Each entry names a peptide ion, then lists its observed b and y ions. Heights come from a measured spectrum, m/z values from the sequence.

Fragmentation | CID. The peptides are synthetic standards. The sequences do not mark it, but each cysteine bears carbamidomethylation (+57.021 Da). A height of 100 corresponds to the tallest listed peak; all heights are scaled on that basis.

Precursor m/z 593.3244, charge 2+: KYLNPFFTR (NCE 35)
[1057.547,75%] y8, [1011.530,4%] b8, [910.482,3%] b7, [894.483,84%] y7
[781.399,54%] y6, [763.414,3%] b6, [667.356,100%] y5, [616.345,1%] b5
[570.303,5%] y4, [529.277,1%] y8(2+), [519.293,7%] b4, [506.269,1%] b8(2+)
[447.745,1%] y7(2+), [423.235,4%] y3, [405.250,11%] b3, [391.203,3%] y6(2+)
[334.182,1%] y5(2+), [292.166,8%] b2, [276.167,4%] y2, [175.119,1%] y1

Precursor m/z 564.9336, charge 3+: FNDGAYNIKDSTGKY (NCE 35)
[1383.618,1%] b13, [1326.596,1%] b12, [1188.589,1%] y10, [1138.516,1%] b10
[1025.526,1%] y9, [1023.489,1%] b9, [911.483,1%] y8, [895.394,1%] b8
[798.399,2%] y7, [782.310,1%] b7, [773.363,23%] y14(2+), [756.360,17%] b14(2+)
[716.341,100%] y13(2+), [692.312,2%] b13(2+), [670.304,5%] y6, [668.267,1%] b6
[663.802,1%] b12(2+), [658.828,33%] y12(2+), [630.317,9%] y11(2+), [613.278,1%] b11(2+)
[594.798,29%] y10(2+), [569.762,1%] b10(2+), [555.277,5%] y5, [513.267,5%] y9(2+)
[505.204,4%] b5, [468.245,1%] y4, [456.245,3%] y8(2+), [434.167,1%] b4
[399.703,3%] y7(2+), [377.146,7%] b3, [367.198,2%] y3, [310.176,1%] y2
[278.142,1%] y5(2+), [262.119,16%] b2, [184.102,1%] y3(2+), [182.081,2%] y1

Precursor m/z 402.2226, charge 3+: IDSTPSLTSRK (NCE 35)
[815.415,1%] b8, [788.462,1%] y7, [714.367,1%] b7, [691.410,1%] y6
[604.378,1%] y5, [601.283,2%] b6, [546.288,75%] y10(2+), [514.251,1%] b5
[491.294,5%] y4, [488.775,100%] y9(2+), [445.259,3%] y8(2+), [417.198,1%] b4
[394.735,11%] y7(2+), [390.246,26%] y3, [346.208,1%] y6(2+), [316.150,1%] b3
[303.214,1%] y2, [302.692,1%] y5(2+), [246.150,3%] y4(2+), [229.118,21%] b2
[195.627,1%] y3(2+), [152.111,1%] y2(2+), [147.113,1%] y1

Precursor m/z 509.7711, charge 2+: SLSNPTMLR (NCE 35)
[931.503,1%] y8, [844.423,4%] b8, [818.419,100%] y7, [731.387,18%] y6
[731.339,18%] b7, [617.344,57%] y5, [600.299,3%] b6, [520.291,5%] y4
[499.251,6%] b5, [466.255,9%] y8(2+), [419.243,4%] y3, [409.713,29%] y7(2+)
[402.198,13%] b4, [366.197,4%] y6(2+), [309.176,4%] y5(2+), [288.203,16%] y2
[288.155,16%] b3, [201.123,41%] b2, [175.119,9%] y1

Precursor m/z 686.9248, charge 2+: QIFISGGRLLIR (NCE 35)
[1244.784,4%] y11, [1198.731,100%] b11, [1131.700,14%] y10, [1085.647,21%] b10
[984.631,8%] y9, [972.562,7%] b9, [871.547,20%] y8, [859.478,15%] b8
[784.515,10%] y7, [727.494,5%] y6, [703.377,1%] b7, [670.472,24%] y5
[646.356,6%] b6, [622.896,19%] y11(2+), [599.869,5%] b11(2+), [589.334,4%] b5
[566.353,31%] y10(2+), [543.327,7%] b10(2+), [514.371,21%] y4, [502.302,4%] b4
[492.819,9%] y9(2+), [486.785,5%] b9(2+), [436.277,7%] y8(2+), [430.243,1%] b8(2+)
[401.287,12%] y3, [389.218,29%] b3, [288.203,7%] y2, [242.150,15%] b2

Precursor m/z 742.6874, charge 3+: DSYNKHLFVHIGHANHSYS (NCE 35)
[1619.808,1%] b14, [1411.712,1%] b12, [1368.644,3%] y12, [1354.690,1%] b11
[1241.606,8%] b10, [1221.576,2%] y11, [1122.508,12%] y10, [1104.547,16%] b9
[1061.006,2%] b18(2+), [1012.498,7%] y17(2+), [1005.479,6%] b8, [985.449,30%] y9
[979.474,37%] b17(2+), [935.958,88%] b16(2+), [930.966,16%] y16(2+), [873.945,26%] y15(2+)
[872.365,51%] y8, [867.429,53%] b15(2+), [858.410,22%] b7, [815.343,14%] y7
[810.408,88%] b14(2+), [809.897,88%] y14(2+), [774.889,22%] b13(2+), [706.359,36%] b12(2+)
[684.826,48%] y12(2+), [678.284,100%] y6, [677.849,100%] b11(2+), [621.307,48%] b10(2+)
[611.292,12%] y11(2+), [608.267,22%] b5, [607.247,13%] y5, [561.757,18%] y10(2+)
[552.777,9%] b9(2+), [503.243,7%] b8(2+), [493.228,14%] y9(2+), [493.204,14%] y4
[480.173,10%] b4, [408.175,1%] y7(2+), [373.167,2%] b6(2+), [366.130,2%] b3
[356.145,3%] y3, [304.127,1%] y5(2+), [269.113,7%] y2, [247.106,1%] y4(2+)